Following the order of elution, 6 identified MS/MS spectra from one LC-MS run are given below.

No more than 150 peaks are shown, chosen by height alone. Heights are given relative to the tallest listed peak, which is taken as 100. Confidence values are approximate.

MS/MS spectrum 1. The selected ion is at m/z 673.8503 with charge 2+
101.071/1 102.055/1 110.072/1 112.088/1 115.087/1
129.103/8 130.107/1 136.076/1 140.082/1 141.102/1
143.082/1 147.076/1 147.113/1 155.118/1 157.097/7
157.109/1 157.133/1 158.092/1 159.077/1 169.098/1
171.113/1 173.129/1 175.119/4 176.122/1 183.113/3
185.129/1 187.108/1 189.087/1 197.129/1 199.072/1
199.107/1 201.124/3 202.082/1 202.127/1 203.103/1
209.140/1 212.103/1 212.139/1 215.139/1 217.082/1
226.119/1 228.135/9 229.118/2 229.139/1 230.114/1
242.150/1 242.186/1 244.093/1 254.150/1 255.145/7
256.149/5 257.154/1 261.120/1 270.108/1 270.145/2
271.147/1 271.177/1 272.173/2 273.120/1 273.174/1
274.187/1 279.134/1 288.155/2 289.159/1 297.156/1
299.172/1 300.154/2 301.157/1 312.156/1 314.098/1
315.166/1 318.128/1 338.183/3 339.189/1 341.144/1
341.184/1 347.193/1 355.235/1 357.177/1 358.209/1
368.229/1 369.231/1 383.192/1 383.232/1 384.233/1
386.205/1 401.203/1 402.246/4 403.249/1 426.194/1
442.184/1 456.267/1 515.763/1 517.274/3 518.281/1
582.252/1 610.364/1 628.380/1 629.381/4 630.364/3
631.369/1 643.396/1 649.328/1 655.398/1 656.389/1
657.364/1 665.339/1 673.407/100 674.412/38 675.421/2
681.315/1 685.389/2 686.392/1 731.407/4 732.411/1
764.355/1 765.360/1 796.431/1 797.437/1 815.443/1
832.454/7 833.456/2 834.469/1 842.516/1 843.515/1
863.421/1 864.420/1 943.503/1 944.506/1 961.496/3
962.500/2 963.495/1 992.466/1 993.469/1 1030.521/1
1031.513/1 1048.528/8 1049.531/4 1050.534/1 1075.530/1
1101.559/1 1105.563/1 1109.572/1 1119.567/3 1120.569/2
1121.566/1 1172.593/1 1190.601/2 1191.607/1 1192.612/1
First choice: GVAASETTLDQVR [high, 99%]
Calculated mass: 1345.6838 Da
Share of listed intensity explained: 34%
Bond coverage: 11 of 12
Peak annotations: {"101.07": "imm. Q", "102.06": "imm. E", "112.09": "imm. R-NH3", "115.09": "internal-AA-CO", "129.10": "a2", "130.11": "a2 13C", "143.08": "internal-AA", "157.10": "b2", "157.11": "y1-H2O", "158.09": "y1-NH3", "159.08": "internal-AS", "171.11": "internal-VA", "175.12": "y1", "176.12": "y1 13C", "189.09": "internal-SE-CO", "197.13": "internal-TL-H2O", "199.07": "internal-SE-H2O", "201.12": "internal-LD-CO", "202.13": "internal-LD-CO 13C", "203.10": "internal-TT", "212.10": "internal-AAS-H2O", "215.14": "internal-TL", "217.08": "internal-SE", "228.14": "b3", "229.12": "internal-LD", "229.14": "b3 13C", "230.11": "internal-AAS", "242.15": "internal-VAA", "244.09": "internal-DQ", "271.18": "a4", "274.19": "y2", "299.17": "b4", "318.13": "internal-SET", "357.18": "internal-LDQ", "358.21": "a5", "384.23": "y3-H2O", "386.21": "b5", "402.25": "y3", "403.25": "y3 13C", "515.76": "y9-H2O++", "517.27": "y4", "518.28": "y4 13C", "630.36": "y5", "631.37": "y5 13C", "665.34": "parent-NH3++", "731.41": "y6", "732.41": "y6 13C", "832.45": "y7", "833.46": "y7 13C", "961.50": "y8", "962.50": "y8 13C", "963.50": "y8 13C2", "1030.52": "y9-H2O", "1048.53": "y9", "1049.53": "y9 13C", "1050.53": "y9 13C2", "1101.56": "y10-H2O", "1119.57": "y10", "1120.57": "y10 13C", "1121.57": "y10 13C2", "1190.60": "y11", "1191.61": "y11 13C", "1192.61": "y11 13C2"}

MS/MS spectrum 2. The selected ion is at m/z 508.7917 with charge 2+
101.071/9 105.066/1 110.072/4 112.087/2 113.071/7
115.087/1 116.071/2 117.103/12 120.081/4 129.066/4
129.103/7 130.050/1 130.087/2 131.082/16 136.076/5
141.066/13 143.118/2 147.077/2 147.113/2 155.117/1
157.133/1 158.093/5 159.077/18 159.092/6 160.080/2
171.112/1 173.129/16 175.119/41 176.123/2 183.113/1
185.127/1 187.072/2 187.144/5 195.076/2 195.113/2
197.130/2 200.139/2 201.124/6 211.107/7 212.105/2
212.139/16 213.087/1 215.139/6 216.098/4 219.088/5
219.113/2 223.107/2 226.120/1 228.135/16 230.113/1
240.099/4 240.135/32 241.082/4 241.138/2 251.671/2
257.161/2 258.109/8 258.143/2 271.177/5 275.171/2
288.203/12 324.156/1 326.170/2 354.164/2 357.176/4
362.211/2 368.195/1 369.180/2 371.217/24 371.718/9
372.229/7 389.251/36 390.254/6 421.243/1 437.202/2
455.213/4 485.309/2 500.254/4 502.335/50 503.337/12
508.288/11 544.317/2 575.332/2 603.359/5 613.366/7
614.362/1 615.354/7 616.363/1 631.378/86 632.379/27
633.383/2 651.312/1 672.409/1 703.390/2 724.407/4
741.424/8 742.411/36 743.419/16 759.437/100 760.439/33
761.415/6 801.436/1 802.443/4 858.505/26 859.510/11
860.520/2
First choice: GTVQEITLR [high, 99%]
Calculated mass: 1015.5662 Da
Share of listed intensity explained: 80%
Bond coverage: 7 of 8
Peak annotations: {"101.07": "imm. Q", "112.09": "imm. R-NH3", "131.08": "a2", "141.07": "b2-H2O", "158.09": "y1-NH3", "159.08": "b2", "160.08": "b2 13C", "173.13": "internal-TV-CO", "175.12": "y1", "176.12": "y1 13C", "183.11": "internal-TV-H2O", "187.14": "internal-IT-CO", "197.13": "internal-IT-H2O", "200.14": "internal-VQ-CO", "201.12": "internal-TV", "215.14": "internal-IT", "228.14": "internal-VQ", "230.11": "internal-QE-CO", "240.10": "internal-QE-H2O", "240.14": "b3-H2O", "241.14": "b3-H2O 13C", "251.67": "y4++", "258.11": "internal-QE", "258.14": "b3", "271.18": "y2-NH3", "288.20": "y2", "357.18": "internal-VQE", "368.20": "b4-H2O", "369.18": "b4-NH3", "371.22": "y6-H2O++", "371.72": "y6-H2O++ 13C", "372.23": "y3-NH3", "389.25": "y3", "390.25": "y3 13C", "421.24": "y7-NH3++", "485.31": "y4-NH3", "502.34": "y4", "503.34": "y4 13C", "613.37": "y5-H2O", "631.38": "y5", "632.38": "y5 13C", "633.38": "y5 13C2", "741.42": "y6-H2O", "742.41": "y6-NH3", "743.42": "y6-NH3 13C", "759.44": "y6", "760.44": "y6 13C", "858.51": "y7", "859.51": "y7 13C", "860.52": "y7 13C2"}

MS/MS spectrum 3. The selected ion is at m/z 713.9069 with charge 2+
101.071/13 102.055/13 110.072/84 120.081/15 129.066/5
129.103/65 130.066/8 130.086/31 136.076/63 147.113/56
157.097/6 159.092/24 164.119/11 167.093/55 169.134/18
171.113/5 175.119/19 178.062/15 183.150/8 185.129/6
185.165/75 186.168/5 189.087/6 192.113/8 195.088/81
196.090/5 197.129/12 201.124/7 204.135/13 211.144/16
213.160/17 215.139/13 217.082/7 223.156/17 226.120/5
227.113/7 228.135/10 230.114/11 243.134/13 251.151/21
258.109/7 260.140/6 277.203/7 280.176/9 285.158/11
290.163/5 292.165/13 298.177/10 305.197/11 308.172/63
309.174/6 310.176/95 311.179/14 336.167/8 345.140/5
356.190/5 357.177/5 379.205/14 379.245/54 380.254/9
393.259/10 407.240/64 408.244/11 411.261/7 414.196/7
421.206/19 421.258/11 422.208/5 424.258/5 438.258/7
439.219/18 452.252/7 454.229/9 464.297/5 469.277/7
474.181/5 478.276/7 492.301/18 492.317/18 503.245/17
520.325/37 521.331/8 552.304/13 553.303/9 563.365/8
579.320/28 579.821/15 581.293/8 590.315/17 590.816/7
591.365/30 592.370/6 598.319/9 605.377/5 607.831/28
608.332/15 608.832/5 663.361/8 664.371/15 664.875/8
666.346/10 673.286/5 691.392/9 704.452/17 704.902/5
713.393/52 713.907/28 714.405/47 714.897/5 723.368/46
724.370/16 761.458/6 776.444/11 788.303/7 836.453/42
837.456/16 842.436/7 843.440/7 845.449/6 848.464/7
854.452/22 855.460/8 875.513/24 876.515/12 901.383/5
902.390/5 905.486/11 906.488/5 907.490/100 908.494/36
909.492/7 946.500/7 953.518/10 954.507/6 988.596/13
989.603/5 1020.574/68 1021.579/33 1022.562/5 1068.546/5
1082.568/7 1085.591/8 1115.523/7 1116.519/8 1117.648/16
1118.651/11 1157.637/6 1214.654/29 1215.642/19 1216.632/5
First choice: VIGHLALGNLEYK [high, 99%]
Calculated mass: 1425.7980 Da
Share of listed intensity explained: 71%
Bond coverage: 12 of 12
Peak annotations: {"102.06": "imm. E", "110.07": "imm. H", "129.10": "y1-H2O", "130.09": "y1-NH3", "136.08": "imm. Y", "147.11": "y1", "167.09": "internal-GH-CO", "171.11": "internal-IG", "185.13": "internal-LA", "185.17": "a2", "186.17": "a2 13C", "195.09": "internal-GH", "196.09": "internal-GH 13C", "213.16": "b2", "215.14": "internal-LE-CO", "223.16": "internal-HL-CO", "228.14": "internal-NL", "243.13": "internal-LE", "251.15": "internal-HL", "285.16": "internal-LGN", "292.17": "y2-H2O", "308.17": "internal-IGH", "309.17": "internal-IGH 13C", "310.18": "y2", "311.18": "y2 13C", "357.18": "internal-NLE", "379.25": "a4", "407.24": "b4", "408.24": "b4 13C", "414.20": "internal-GNLE", "421.21": "y3-H2O", "421.26": "internal-IGHL", "422.21": "y3-H2O 13C", "438.26": "b9++", "439.22": "y3", "520.33": "b5", "521.33": "b5 13C", "552.30": "y4", "553.30": "y4 13C", "563.37": "a6", "579.32": "y10++", "579.82": "y10++ 13C", "591.37": "b6", "592.37": "b6 13C", "607.83": "y11++", "608.33": "y11++ 13C", "608.83": "y11++ 13C2", "664.37": "y12++", "664.88": "y12++ 13C", "666.35": "y5", "704.45": "b7", "704.90": "parent-H2O++", "713.91": "parent++", "714.41": "parent++ 13C", "723.37": "y6", "724.37": "y6 13C", "836.45": "y7", "837.46": "y7 13C", "875.51": "b9", "876.52": "b9 13C", "907.49": "y8", "908.49": "y8 13C", "909.49": "y8 13C2", "988.60": "b10", "989.60": "b10 13C", "1020.57": "y9", "1021.58": "y9 13C", "1117.65": "b11", "1118.65": "b11 13C", "1157.64": "y10", "1214.65": "y11"}

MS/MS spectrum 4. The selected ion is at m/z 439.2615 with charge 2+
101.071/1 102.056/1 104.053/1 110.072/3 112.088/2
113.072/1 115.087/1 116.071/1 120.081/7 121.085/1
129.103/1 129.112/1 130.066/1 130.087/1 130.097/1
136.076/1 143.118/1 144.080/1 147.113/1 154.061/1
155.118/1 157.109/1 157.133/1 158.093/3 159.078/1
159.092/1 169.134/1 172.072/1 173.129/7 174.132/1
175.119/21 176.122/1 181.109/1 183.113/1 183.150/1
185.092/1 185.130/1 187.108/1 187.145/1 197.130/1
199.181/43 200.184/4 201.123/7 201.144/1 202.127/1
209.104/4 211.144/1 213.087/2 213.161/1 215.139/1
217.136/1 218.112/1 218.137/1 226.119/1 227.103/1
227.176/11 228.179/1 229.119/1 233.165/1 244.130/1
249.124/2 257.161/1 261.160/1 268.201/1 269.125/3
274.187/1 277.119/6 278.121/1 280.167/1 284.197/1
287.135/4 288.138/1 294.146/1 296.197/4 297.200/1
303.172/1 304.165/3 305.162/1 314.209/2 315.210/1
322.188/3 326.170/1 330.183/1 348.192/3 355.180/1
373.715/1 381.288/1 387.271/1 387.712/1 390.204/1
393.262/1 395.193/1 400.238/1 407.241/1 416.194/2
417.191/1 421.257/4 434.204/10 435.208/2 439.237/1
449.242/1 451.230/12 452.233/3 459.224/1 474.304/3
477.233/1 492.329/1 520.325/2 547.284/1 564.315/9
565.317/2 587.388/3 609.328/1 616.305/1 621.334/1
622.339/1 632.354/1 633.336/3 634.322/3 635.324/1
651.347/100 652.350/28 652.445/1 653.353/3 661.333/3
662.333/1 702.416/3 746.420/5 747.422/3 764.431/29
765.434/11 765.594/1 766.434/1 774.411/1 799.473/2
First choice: ILSIFER [high, 99%]
Calculated mass: 876.5069 Da
Share of listed intensity explained: 84%
Bond coverage: 6 of 6
Peak annotations: {"102.06": "imm. E", "112.09": "imm. R-NH3", "120.08": "imm. F", "121.09": "imm. F 13C", "157.11": "y1-H2O", "158.09": "y1-NH3", "173.13": "internal-LS-CO", "174.13": "internal-LS-CO 13C", "175.12": "y1", "176.12": "y1 13C", "183.11": "internal-LS-H2O", "199.18": "a2", "200.18": "a2 13C", "201.12": "internal-LS", "202.13": "internal-LS 13C", "227.18": "b2", "228.18": "b2 13C", "233.17": "internal-IF-CO", "249.12": "internal-FE-CO", "261.16": "internal-IF", "277.12": "internal-FE", "278.12": "internal-FE 13C", "287.14": "y2-NH3", "288.14": "y2-NH3 13C", "296.20": "b3-H2O", "297.20": "b3-H2O 13C", "304.17": "y2", "314.21": "b3", "315.21": "b3 13C", "330.18": "internal-SIF-H2O", "348.19": "internal-SIF", "373.72": "y6-H2O++", "390.20": "internal-IFE", "434.20": "y3-NH3", "435.21": "y3-NH3 13C", "451.23": "y3", "452.23": "y3 13C", "477.23": "internal-SIFE", "547.28": "y4-NH3", "564.32": "y4", "565.32": "y4 13C", "633.34": "y5-H2O", "634.32": "y5-NH3", "635.32": "y5-NH3 13C", "651.35": "y5", "652.35": "y5 13C", "653.35": "y5 13C2", "746.42": "y6-H2O", "747.42": "y6-H2O 13C", "764.43": "y6", "765.43": "y6 13C", "766.43": "y6 13C2"}

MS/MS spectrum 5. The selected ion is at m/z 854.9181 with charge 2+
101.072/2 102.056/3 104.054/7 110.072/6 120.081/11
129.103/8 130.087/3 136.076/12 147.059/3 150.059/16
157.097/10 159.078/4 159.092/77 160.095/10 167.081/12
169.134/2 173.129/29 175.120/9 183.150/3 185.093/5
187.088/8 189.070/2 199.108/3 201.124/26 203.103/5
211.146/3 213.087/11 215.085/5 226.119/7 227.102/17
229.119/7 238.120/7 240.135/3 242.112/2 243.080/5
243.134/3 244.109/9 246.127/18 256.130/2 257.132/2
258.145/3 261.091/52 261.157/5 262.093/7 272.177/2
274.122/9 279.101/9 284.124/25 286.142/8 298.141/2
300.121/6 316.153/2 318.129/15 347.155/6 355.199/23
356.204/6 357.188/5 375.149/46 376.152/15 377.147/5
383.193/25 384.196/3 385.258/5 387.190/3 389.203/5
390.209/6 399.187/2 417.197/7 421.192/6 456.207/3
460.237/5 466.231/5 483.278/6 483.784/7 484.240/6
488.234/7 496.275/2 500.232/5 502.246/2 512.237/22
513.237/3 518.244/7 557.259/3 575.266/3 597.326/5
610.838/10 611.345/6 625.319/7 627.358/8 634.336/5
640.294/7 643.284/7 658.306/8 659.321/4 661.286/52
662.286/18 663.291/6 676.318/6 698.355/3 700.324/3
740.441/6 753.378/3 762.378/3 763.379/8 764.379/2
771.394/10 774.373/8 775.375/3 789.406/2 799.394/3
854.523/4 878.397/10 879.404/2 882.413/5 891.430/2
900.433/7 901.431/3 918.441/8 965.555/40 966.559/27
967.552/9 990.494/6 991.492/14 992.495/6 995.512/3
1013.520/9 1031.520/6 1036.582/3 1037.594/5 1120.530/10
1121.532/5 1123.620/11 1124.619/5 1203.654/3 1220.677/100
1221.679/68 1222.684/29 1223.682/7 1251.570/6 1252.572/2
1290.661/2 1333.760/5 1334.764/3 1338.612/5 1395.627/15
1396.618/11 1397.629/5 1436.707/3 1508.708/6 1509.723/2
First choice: TVLGSMELDEMLSQR [high, 99%]
Calculated mass: 1707.8172 Da
Share of listed intensity explained: 17%
Bond coverage: 11 of 14
Peak annotations: {"101.07": "imm. Q", "102.06": "imm. E", "104.05": "imm. M", "173.13": "a2", "175.12": "y1", "201.12": "b2", "390.21": "y3", "634.34": "y5", "661.29": "y11-NH3++", "700.32": "b7-H2O", "763.38": "y6", "764.38": "y6 13C", "878.40": "y7", "879.40": "y7 13C", "991.49": "y8", "992.50": "y8 13C", "1120.53": "y9", "1121.53": "y9 13C", "1251.57": "y10", "1252.57": "y10 13C", "1338.61": "y11", "1395.63": "y12", "1396.62": "y12 13C", "1397.63": "y12 13C2", "1508.71": "y13", "1509.72": "y13 13C"}

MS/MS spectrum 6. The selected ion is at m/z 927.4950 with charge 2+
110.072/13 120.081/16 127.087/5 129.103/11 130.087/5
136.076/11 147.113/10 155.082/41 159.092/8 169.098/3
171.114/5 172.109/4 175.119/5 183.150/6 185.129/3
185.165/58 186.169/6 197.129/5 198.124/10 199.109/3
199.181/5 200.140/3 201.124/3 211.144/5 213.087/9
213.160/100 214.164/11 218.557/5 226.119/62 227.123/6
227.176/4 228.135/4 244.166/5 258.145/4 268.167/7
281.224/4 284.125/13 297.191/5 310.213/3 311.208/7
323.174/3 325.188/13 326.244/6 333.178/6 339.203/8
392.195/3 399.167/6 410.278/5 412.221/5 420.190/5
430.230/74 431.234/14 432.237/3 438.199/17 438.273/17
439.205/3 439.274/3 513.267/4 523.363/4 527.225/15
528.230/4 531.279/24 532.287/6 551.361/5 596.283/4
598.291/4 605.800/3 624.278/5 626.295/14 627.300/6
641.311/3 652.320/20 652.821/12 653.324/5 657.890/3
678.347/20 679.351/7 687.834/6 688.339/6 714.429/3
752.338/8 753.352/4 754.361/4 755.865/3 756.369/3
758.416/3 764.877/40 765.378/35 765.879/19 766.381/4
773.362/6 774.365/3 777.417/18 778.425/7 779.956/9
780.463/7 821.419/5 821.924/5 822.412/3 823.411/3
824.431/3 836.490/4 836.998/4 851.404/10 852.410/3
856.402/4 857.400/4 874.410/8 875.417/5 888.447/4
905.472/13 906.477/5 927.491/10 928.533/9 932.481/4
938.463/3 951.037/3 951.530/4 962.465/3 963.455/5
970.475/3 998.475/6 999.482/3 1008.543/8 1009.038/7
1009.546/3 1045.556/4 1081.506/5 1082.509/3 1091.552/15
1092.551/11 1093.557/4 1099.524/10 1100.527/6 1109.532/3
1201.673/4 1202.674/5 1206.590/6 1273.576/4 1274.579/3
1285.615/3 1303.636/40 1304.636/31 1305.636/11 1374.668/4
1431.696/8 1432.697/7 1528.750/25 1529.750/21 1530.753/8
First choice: VLLPGAPDWQVFTPGEK [high, 99%]
Calculated mass: 1852.9723 Da
Share of listed intensity explained: 76%
Bond coverage: 14 of 16
Peak annotations: {"120.08": "imm. F", "127.09": "internal-PG-CO", "129.10": "y1-H2O", "130.09": "y1-NH3", "147.11": "y1", "155.08": "internal-PG", "159.09": "imm. W", "169.10": "internal-AP", "171.11": "internal-TP-CO", "183.15": "internal-LP-CO", "185.17": "a2", "186.17": "a2 13C", "199.11": "internal-TP", "199.18": "internal-LL-CO", "200.14": "internal-QV-CO", "211.14": "internal-LP", "213.09": "internal-PD", "213.16": "b2", "214.16": "b2 13C", "226.12": "internal-PGA", "227.12": "internal-PGA 13C", "227.18": "internal-LL", "228.14": "internal-QV", "258.15": "y2-H2O", "268.17": "internal-LPG", "284.13": "internal-APD", "323.17": "internal-PGAP", "326.24": "b3", "333.18": "y3", "339.20": "internal-LPGA", "399.17": "internal-PDW", "412.22": "y4-H2O", "430.23": "y4", "431.23": "y4 13C", "432.24": "y4 13C2", "438.20": "internal-PGAPD", "439.21": "internal-PGAPD 13C", "513.27": "y5-H2O", "523.36": "a6", "527.23": "internal-PDWQ", "528.23": "internal-PDWQ 13C", "531.28": "y5", "532.29": "y5 13C", "551.36": "b6", "624.28": "internal-PGAPDW", "626.30": "internal-PDWQV", "627.30": "internal-PDWQV 13C", "652.32": "y11++", "652.82": "y11++ 13C", "653.32": "y11++ 13C2", "678.35": "y6", "679.35": "y6 13C", "687.83": "y12++", "688.34": "y12++ 13C", "755.87": "y14-H2O++", "756.37": "y14-NH3++", "764.88": "y14++", "765.38": "y14++ 13C", "765.88": "y14++ 13C2", "766.38": "y14++ 13C3", "773.36": "internal-PDWQVF", "774.37": "internal-PDWQVF 13C", "777.42": "y7", "778.43": "y7 13C", "821.42": "y15++", "821.92": "y15++ 13C", "888.45": "y8-NH3", "905.47": "y8", "906.48": "y8 13C", "927.49": "parent++", "1091.55": "y9", "1092.55": "y9 13C", "1093.56": "y9 13C2", "1206.59": "y10", "1285.62": "y11-H2O", "1303.64": "y11", "1304.64": "y11 13C", "1305.64": "y11 13C2", "1374.67": "y12", "1431.70": "y13", "1432.70": "y13 13C", "1528.75": "y14", "1529.75": "y14 13C", "1530.75": "y14 13C2"}

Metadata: Protein cleavage by trypsin. Instrument used: Q Exactive.